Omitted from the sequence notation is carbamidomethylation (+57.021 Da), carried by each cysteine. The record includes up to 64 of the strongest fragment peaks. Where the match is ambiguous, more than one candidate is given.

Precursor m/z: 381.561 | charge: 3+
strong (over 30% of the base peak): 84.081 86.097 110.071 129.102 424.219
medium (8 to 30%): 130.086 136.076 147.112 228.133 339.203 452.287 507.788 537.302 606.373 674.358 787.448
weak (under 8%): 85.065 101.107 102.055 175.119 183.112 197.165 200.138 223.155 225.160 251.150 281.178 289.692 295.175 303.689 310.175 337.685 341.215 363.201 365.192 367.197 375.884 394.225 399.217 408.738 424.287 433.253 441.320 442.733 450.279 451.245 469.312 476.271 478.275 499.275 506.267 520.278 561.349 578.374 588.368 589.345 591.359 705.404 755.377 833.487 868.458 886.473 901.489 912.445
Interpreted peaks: imm. K-17 = 84.081; imm. L/I = 86.097; imm. H = 110.071; y1-18 = 129.102; y4 = 424.219; y5 = 537.302; imm. Y = 136.076; y6 = 674.358; y1-17 = 130.086; y1 = 147.112; int. LN = 228.133; b5 = 606.373; y9(2+) = 507.788; b4-17 = 452.287; y7 = 787.448; b3-17 = 339.203; b5-17 = 589.345; y8(2+) = 451.245; int. LN-28 = 200.138; b5-17(2+) = 295.175; int. LNLH = 478.275; y6(2+) = 337.685; int. LH = 251.150; y2 = 310.175; y3 = 367.197; prec-17(3+) = 375.884; a5 = 578.374; int. NLH = 365.192; b5(2+) = 303.689; y8 = 901.489; b4 = 469.312; y7(2+) = 394.225; b8-17(2+) = 408.738; a4 = 441.320; y9-17(2+) = 499.275; b8 = 833.487; b2-17 = 225.160; a1 = 101.107; b5-18 = 588.368; y5-17 = 520.278; int. LH-28 = 223.155; int. LNL = 341.215; y8-17(2+) = 442.733
Top candidate: KLNLHLGGYK, very strong
Mods: none
Calculated monoisotopic mass: 1141.6608 Da
Bonds covered: 9 of 9
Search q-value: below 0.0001
Protein: Pre-mRNA-splicing factor cef-1 (SMACR_07056, A0A8S8ZFW7)
Position in protein: 686-695
Organism: Sordaria macrospora
Precursor neutral mass: 1141.661 Da
Stretches of unproven order: none

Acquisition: This one is from Sordaria macrospora. Conditions of this sample: strain: R19027 (wild type); genotype: wild type; genome: PRJNA391581; material: mycelium; time: 7 days; medium: BMM liquid medium; method: trypsin digestion, pH 8. Proteins were cut into peptides with trypsin.